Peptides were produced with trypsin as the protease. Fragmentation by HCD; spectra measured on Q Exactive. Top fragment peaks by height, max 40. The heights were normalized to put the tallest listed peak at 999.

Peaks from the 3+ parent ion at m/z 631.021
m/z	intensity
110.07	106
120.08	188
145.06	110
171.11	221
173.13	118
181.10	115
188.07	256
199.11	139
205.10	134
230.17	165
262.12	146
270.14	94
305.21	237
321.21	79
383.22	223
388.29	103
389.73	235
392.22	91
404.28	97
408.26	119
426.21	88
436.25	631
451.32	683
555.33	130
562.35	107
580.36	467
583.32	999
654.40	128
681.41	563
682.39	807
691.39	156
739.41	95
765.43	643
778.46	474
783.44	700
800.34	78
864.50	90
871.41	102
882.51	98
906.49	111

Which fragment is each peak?
imm. F	120.08
int(SG)	145.06
int(PT-CO)	171.11
int(PT-H2O)	181.10
int(PT)	199.11
tag ion	305.21
y4²⁺	389.73
a1	408.26
b1	436.25
y1	451.32
a2	555.33
y2-H2O	562.35
y2	580.36
b2	583.32
a3	654.40
y3	681.41
b3	682.39
b4-H2O	765.43
y4	778.46
b4	783.44
b5-H2O	864.50
b5	882.51

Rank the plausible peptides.
1. [TMTpro]-MFVTVSGSPTEK[TMTpro] - very strong, 99%

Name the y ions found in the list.
y1, y2, y3 and y4.

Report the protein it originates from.
LRP chaperone MESD (MESD, Q14696), residues 116 to 127.

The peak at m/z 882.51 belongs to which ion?
Ion: b5. m/z: 882.51. Corresponds to the first 5 residues (MFVTV), charge 1+.

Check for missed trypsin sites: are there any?
The peptide contains none.